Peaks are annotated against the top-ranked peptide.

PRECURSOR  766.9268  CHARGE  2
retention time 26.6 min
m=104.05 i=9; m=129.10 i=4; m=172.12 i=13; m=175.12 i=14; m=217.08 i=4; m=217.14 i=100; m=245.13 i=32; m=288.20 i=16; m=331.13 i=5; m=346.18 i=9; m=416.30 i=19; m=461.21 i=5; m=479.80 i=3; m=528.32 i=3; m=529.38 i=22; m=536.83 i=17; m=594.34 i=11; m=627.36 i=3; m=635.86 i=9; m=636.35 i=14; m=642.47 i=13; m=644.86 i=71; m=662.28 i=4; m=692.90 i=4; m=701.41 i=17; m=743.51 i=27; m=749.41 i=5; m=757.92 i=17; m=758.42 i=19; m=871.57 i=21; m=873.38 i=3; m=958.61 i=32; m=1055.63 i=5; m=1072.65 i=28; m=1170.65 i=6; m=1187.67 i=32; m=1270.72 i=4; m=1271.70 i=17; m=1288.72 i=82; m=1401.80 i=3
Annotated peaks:
y1 +R	175.12
y2 +L	288.20
y3 +K	416.30
y4 +L	529.38
y5 +I	642.47
y6 +T	743.51
y7 +Q	871.57
y8 +S	958.61
y8 2+	479.80
y9 +N	1072.65
y9 2+	536.83
y10 +D	1187.67
y10 2+	594.34
y11 +T	1288.72
y11 2+	644.86
y12 +I	1401.80
y12 2+	701.41
b2 +MI	245.13
b3 +T	346.18
b4 +D	461.21
b6 +NS	662.28
y9-NH3	1055.63
y9-NH3 2+	528.32
y10-NH3	1170.65
y11-H2O	1270.72
y11-NH3	1271.70
y11-H2O 2+	635.86
y11-NH3 2+	636.35
y12-NH3 2+	692.90
b8-H2O	873.38
a2	217.14
parent-H2O 2+	757.92
parent-NH3 2+	758.42
internal-TD	217.08
internal-TDN	331.13
imm(M)	104.05
Top hit: MITDNSQTILKLR [confident, 99%]
Chemical formula: C65H117N19O21S | Calculated mass: 1531.8392 Da | Error: -0.1 ppm | Cleavages seen: 12 of 12 | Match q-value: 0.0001 | From protein: Vitamin B12-dependent ribonucleotide reductase (Amuc_1970, B2UNR7) | Location: 1-13 | Organism: Akkermansia muciniphila | Residues whose order the peaks leave open: none

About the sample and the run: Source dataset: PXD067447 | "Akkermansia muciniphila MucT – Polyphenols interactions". The sample material stems from Akkermansia muciniphila ATCC BAA-835. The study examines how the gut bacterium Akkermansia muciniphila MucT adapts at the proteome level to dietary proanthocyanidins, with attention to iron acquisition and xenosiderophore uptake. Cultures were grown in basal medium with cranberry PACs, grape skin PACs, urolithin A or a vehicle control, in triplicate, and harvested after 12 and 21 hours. The sample: strain: MucT (ATCC BAA-835); material: cells; medium: basal medium; treatment: vehicle control; time: 21 h. Cleaved with trypsin. Fragmentation was carried out by HCD, with Orbitrap Exploris 480 as the instrument.